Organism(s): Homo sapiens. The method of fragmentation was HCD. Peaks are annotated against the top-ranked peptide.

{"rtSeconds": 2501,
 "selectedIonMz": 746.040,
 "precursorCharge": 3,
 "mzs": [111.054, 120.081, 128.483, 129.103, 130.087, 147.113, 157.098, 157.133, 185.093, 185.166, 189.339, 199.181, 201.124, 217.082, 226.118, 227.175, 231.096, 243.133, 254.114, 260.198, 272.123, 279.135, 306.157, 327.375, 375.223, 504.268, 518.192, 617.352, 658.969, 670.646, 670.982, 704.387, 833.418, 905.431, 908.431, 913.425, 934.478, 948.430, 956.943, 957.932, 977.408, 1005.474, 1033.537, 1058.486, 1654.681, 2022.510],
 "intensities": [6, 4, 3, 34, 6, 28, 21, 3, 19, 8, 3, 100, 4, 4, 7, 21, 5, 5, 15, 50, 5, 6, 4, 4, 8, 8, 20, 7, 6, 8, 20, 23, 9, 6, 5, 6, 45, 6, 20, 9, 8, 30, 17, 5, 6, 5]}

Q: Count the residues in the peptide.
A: 20 residues long.

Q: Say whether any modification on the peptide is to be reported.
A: No modifications to list.

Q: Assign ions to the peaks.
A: 147.113 y1, 260.198 y2, 375.223 y3, 504.268 y4, 617.352 y5, 704.387 y6, 833.418 y7, 934.478 y8, 1033.537 y9, 913.425 y16++, 956.943 y17++, 1005.474 y18++, 670.646 y18+++, 227.175 b2, 129.103 y1-H2O, 130.087 y1-NH3, 948.430 y17-NH3++, 199.181 a2, 157.098 internal-PS-CO, 185.093 internal-PS, 201.124 internal-VT, 217.082 internal-SE, 231.096 internal-TE, 243.133 internal-IE, 254.114 internal-PSS-H2O, 272.123 internal-PSS, 518.192 internal-PSSMD

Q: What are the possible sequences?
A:
- LIPSSMDSEDKVTESIEDIK (near certain)